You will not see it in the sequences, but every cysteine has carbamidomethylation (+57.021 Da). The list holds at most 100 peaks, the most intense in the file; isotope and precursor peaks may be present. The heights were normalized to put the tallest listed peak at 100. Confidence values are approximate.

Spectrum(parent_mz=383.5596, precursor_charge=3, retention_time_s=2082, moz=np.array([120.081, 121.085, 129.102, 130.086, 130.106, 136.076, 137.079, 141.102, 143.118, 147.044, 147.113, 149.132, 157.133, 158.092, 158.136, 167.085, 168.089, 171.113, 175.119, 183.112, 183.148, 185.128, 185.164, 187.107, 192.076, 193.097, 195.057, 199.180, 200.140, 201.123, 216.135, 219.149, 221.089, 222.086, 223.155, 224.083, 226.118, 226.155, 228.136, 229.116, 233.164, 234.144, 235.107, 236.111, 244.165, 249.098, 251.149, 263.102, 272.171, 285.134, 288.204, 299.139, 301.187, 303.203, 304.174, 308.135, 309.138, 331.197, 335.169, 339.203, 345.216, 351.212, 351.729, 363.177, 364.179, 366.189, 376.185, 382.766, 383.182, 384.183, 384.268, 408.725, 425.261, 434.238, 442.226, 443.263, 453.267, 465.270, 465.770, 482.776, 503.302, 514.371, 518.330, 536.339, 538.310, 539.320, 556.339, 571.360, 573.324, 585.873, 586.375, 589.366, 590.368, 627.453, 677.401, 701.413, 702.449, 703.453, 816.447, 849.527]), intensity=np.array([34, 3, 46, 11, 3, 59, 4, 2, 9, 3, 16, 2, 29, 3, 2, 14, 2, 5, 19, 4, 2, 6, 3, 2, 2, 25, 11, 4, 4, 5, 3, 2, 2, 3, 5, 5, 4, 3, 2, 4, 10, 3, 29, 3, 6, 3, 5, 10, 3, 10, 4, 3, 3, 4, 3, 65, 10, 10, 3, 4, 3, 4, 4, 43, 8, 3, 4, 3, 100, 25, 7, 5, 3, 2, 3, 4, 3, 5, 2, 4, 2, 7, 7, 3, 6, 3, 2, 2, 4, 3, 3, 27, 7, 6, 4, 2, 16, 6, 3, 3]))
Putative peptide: ALDFIASKGVK
Assignment confidence: almost certain
Mods: none
Formula: C53H89N13O15
Precursor mass error: -2.7 ppm
Matched intensity: 26%
Measured neutral mass: 1147.657 Da
Order not fixed by the main ion series: S7-K8, G9-V10
Peak identities:
129.102 → y1-18
120.081 → imm(F)
157.133 → a2
589.366 → y6
702.449 → y7
147.113 → y1
130.086 → y1-17
590.368 → y6+i
518.330 → y5
185.128 → b2
703.453 → y7+i
303.203 → y3
482.776 → y9(2+)
376.185 → internal-LDF
351.729 → y7(2+)
425.261 → y8(2+)
130.106 → y1-18+i
121.085 → imm(F)+i
849.527 → y8
539.320 → y10(2+)
571.360 → y6-18
158.136 → a2+i

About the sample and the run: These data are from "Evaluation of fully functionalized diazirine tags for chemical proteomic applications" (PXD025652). Source organism: Homo sapiens. Cleavage enzyme: trypsin. Instrument: Orbitrap Fusion Lumos (fragmentation by HCD).